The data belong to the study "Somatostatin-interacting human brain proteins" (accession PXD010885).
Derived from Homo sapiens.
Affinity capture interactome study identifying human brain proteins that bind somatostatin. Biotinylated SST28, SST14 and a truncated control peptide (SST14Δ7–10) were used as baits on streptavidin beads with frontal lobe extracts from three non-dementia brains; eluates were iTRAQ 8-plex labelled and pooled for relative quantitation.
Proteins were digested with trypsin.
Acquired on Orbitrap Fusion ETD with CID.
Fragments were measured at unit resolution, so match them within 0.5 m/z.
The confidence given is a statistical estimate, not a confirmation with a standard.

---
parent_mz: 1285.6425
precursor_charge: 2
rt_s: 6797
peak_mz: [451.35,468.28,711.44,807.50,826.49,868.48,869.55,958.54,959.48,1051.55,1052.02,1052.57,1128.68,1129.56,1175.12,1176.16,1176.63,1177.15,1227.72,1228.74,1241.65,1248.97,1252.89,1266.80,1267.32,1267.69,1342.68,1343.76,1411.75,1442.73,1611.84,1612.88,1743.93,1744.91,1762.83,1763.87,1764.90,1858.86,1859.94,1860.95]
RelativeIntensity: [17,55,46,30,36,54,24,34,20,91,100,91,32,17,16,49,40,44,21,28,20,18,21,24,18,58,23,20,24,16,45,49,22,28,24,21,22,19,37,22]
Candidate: [+304.2054]-YPIEHGIITNWDDMEK[+304.2054] via the M+1 peak [0.45]
Fragment ions:
451.35: y1
711.44: y3
826.49: y4
1241.65: y7
1342.68: y8
1762.83: y12
1052.02: y15^2
468.28: b1
807.50: b4
1227.72: b8
1442.73: b10
1743.93: b12
1858.86: b13
1744.91: y12-18
1611.84: b11-17
1343.76: y8 13C
1612.88: b11-17 13C
1763.87: y12 13C